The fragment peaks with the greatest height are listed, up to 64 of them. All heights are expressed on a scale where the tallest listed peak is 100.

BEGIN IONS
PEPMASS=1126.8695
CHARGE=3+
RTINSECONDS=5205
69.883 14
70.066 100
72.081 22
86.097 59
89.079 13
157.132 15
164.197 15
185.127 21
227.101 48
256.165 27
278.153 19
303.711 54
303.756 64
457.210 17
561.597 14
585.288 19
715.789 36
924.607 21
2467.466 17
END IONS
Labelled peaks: y2 = 278.153, b2 = 185.127, b3 = 256.165, a2 = 157.132, EP internal = 227.101, PDIM internal = 457.210, PTSALD internal = 585.288, immonium P = 70.066, immonium V = 72.081, immonium L/I = 86.097
Peptide call: ALAMDPDIMLFDEPTSALDPEMVGDVLDVMK
Reliability: 0.60
Next best: something unlisted [0.40]
Observed mass: 3377.587 Da

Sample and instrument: Species sampled: Fructobacillus tropaeoli. Sample conditions: strain: CRL 2034; material: cell-free extract; medium: MRSf; time: 24 h growth; extract: size-exclusion chromatography selenium peak fraction, trypsin digest. The digesting enzyme was trypsin. Which instrument and fragmentation? Q Exactive HF and HCD.